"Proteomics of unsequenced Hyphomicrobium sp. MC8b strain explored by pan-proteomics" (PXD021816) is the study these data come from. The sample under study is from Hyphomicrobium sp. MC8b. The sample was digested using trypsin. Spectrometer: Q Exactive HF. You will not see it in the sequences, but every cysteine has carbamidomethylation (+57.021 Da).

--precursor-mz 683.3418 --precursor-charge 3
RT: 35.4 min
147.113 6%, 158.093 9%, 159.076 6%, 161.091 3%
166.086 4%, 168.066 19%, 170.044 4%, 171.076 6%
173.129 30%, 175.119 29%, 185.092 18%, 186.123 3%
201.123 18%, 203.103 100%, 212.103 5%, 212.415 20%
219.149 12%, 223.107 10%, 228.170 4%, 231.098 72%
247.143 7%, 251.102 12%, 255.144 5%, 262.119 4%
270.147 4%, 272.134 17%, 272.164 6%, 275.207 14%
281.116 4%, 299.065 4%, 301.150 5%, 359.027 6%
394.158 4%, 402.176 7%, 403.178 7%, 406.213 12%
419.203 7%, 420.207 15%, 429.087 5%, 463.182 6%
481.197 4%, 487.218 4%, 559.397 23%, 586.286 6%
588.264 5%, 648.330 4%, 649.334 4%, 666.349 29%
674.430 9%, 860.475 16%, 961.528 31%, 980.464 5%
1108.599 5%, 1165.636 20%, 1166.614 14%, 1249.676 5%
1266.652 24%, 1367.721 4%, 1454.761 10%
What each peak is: y1 +K = 147.113, y2 +K = 275.207, y5 +GKV = 559.397, y6 +D = 674.430, y8 +GE = 860.475, y9 +T = 961.528, y10 +F = 1108.599, y11 +G = 1165.636, y12 +T = 1266.652, y13 +T = 1367.721, y14 +S = 1454.761, b2 +TE = 231.098, b3 +Y = 394.158, b4 +S = 481.197, b4-H2O = 463.182, a2 = 203.103, int TG = 159.076, int SI-CO = 173.129, int GK = 186.123, int SI = 201.123, int YS-CO = 223.107, int KV = 228.170, int YS = 251.102, int DGK = 301.150
Hits:
1. TEYSISTTGFTGEDGKVKK (secure)
Modified residues: none; Intensity explained: 59%; Bond coverage: 14 of 18; Source protein: Glutamate synthase subunit beta (gltD, N0B9Z0); Position in protein: 351-369